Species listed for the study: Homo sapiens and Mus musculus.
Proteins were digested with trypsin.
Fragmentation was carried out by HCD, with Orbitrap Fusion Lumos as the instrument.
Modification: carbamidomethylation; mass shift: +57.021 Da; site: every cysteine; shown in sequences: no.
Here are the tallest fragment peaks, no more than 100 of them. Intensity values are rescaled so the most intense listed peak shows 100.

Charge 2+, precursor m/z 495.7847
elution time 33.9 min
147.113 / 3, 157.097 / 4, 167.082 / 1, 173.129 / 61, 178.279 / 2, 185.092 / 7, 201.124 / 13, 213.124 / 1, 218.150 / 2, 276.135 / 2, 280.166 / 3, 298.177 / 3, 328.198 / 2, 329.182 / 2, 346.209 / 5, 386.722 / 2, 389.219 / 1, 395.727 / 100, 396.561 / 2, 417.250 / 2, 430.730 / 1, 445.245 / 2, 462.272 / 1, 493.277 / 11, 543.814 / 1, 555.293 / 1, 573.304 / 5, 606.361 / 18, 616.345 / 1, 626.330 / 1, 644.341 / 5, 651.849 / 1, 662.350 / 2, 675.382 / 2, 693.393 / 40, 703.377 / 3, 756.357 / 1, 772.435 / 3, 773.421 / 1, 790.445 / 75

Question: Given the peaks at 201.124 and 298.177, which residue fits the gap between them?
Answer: A residue mass of 97.053, that of proline (P), matches the observed gap of 97.053.

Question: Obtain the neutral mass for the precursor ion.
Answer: 989.555 Da [(m/z − 1.00728) × 2].

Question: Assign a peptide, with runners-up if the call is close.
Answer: TVPSLFQAK
Reliability: 99%
Could also be: none in contention

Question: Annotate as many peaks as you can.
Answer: 147.11 y1; 218.15 y2; 346.21 y3; 493.28 y4; 606.36 y5; 693.39 y6; 790.45 y7; 395.73 y7++; 201.12 b2; 298.18 b3; 773.42 b7; 328.20 y3-H2O; 329.18 y3-NH3; 675.38 y6-H2O; 772.44 y7-H2O; 386.72 y7-H2O++; 280.17 b3-H2O; 173.13 a2; 157.10 int. PS-CO; 167.08 int. PS-H2O; 185.09 int. PS; 276.14 int. FQ; 389.22 int. LFQ; 445.25 int. PSLF; 573.30 int. PSLFQ; 644.34 int. PSLFQA

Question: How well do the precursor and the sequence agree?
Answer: Calculation gives m/z 495.7846, hence an error of +0.3 ppm.